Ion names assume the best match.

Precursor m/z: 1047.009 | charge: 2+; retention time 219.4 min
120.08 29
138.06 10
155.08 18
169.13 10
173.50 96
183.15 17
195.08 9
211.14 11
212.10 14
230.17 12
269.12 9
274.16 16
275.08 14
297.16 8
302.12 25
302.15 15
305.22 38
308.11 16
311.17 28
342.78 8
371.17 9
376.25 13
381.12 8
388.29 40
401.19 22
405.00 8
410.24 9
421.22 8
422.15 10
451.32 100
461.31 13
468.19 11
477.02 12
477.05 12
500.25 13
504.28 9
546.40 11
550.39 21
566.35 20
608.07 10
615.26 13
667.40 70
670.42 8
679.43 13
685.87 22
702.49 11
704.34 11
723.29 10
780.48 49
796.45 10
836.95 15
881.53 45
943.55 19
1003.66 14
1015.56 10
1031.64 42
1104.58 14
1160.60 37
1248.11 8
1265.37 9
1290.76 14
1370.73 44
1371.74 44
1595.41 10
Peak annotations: y1 451.32, y2 566.35, y3 667.40, y4 780.48, y5 943.55, y7 1160.60, y9 1370.73, y9(2+) 685.87, b2 308.11, b3 422.15, b6 723.29, internal NPG 269.12, internal PGF 302.15, internal GC[Carbamidomethyl]Y 381.12, immonium F 120.08, cleaved tag 305.22, y9+i 1371.74
Proposed peptide: FC[Carbamidomethyl]NPGFPIGC[Carbamidomethyl]YITDK[TMTpro], probability 99%
Cleavages seen: 9 of 14
Protein: Transmembrane 9 superfamily member 2 (Tm9sf2, P58021)
Position in protein: 172-186
Species: Mus musculus
Measured neutral mass: 2092.003 Da
Order not shown by the fragments: F1-C2, P4-F6, P7-I8, G9-C10

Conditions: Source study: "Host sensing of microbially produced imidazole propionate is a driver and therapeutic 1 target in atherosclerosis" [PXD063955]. The sample was sourced from Mus musculus. The peptides come from proteins digested with trypsin. Mass spectrometer Orbitrap Fusion, fragmentation HCD.